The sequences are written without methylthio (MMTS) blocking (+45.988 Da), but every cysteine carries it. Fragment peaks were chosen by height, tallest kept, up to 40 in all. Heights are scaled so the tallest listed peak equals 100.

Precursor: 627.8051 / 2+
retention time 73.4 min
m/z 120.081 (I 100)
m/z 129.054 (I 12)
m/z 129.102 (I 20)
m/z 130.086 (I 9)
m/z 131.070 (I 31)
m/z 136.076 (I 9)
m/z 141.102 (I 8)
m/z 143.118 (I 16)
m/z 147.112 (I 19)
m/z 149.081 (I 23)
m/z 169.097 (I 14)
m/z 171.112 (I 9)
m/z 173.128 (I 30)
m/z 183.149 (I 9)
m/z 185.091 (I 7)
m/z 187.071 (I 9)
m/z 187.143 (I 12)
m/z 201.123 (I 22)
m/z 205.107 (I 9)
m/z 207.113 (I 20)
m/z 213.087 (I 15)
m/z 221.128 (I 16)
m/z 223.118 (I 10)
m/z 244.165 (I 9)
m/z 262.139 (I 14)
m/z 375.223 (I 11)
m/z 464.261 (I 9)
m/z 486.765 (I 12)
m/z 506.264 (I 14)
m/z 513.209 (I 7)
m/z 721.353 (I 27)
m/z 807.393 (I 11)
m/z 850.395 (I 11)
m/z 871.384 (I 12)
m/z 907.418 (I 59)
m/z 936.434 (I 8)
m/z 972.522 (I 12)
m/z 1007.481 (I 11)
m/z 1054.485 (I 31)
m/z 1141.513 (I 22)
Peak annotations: [(120.081, "Imm-F"), (129.102, "y1-H2O"), (130.086, "y1-NH3"), (147.112, "y1"), (173.128, "a2"), (187.071, "internal GE"), (201.123, "b2"), (262.139, "y2"), (375.223, "y3"), (506.264, "y4"), (721.353, "y6"), (850.395, "y7"), (907.418, "y8"), (1054.485, "y9"), (1141.513, "y10")]
Interpretation: LSFGESQMLDK (confidence 0.99)
Modified residues: none; Monoisotopic mass: 1253.5962 Da; Error: -0.4 ppm; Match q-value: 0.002; Measured neutral mass: 1253.596 Da; Residues the ladder does not order: S6-Q7

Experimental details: The sample comes from Marchantia polymorpha. The digest was prepared with trypsin. Instrument = Orbitrap Exploris 480; fragmentation = HCD.